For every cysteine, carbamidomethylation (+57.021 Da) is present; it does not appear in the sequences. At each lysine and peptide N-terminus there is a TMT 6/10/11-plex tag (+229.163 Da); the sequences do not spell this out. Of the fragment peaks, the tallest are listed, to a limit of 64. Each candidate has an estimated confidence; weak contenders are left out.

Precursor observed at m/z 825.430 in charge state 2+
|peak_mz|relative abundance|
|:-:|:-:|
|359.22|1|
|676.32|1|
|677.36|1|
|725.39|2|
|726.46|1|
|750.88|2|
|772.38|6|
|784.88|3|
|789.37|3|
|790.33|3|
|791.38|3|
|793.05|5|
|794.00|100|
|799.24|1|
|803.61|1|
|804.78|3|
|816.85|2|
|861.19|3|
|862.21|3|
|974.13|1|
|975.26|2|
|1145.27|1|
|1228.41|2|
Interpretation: EM(ox)GIIPSWGGTTR (strong, 90%)
Explained intensity: 9%; Bonds covered: 2 of 12; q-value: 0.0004; Protein's organism: Homo sapiens; Neutral mass: 1648.845 Da; Order not shown by the fragments: E1-I4, P6-R13
Peak labels: 676.32 = b4+; 772.38 = b5-NH3+; 789.37 = b5+; 861.19 = y8+

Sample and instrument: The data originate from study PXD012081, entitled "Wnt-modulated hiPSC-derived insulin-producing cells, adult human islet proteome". Biological source: Homo sapiens. Conditions of this sample: run type: fraction series; material: hiPSC-derived pancreatic endocrine cells and adult pancreatic islets (mixed in TMT pool); extract: basic pH reversed-phase peptide fraction. Digestion protease: trypsin. Instrument: Orbitrap Fusion; fragmentation: CID. Fragments were measured at unit resolution, so match them within 0.5 m/z.